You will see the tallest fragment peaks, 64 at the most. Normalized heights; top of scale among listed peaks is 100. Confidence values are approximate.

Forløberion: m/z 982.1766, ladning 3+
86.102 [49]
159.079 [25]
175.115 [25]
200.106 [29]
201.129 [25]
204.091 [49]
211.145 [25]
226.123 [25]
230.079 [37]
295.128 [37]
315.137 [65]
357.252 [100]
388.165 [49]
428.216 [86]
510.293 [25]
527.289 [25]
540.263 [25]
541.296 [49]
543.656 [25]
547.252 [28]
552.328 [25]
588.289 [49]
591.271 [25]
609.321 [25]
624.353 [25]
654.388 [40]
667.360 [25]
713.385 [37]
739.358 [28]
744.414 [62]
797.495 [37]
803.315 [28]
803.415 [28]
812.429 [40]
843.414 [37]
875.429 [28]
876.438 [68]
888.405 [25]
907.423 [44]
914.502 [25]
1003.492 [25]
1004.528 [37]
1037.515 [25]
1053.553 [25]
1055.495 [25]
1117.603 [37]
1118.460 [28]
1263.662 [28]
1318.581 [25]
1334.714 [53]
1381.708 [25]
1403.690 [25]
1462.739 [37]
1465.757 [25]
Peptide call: GEQILLSDNAASLAVQAFLQMC(cam)NLPIK
Estimated probability: 0.90
Also possible: nothing close
Modifications: carbamidomethylation on C22; Formula: C129H214N34O40S2; Calculated monoisotopic mass: 2943.5198 Da; Error: -4.0 ppm; Share of listed intensity explained: 30%; Backbone bonds with an ion: 9 of 26; Source protein: Metaxin-2 (MTX2, O75431); Species: Homo sapiens; Residues whose order the peaks leave open: G1-I4, S7-V15, F18-L19, Q20-M21, C22-L24, P25-K27
Ions assigned:
  357.252 y3
  744.414 y6
  1003.492 y8
  1263.662 y10
  1334.714 y11
  1462.739 y12
  428.216 b4
  541.296 b5
  654.388 b6
  1465.757 b15-NH3
  159.079 a2
  388.165 int(C(cam)NL)

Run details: This one is from Homo sapiens. Conditions of this sample: material: induced pluripotent stem cells; strain: 32R1-P32. Digestion of the proteins employed trypsin. Instrument | TripleTOF 5600.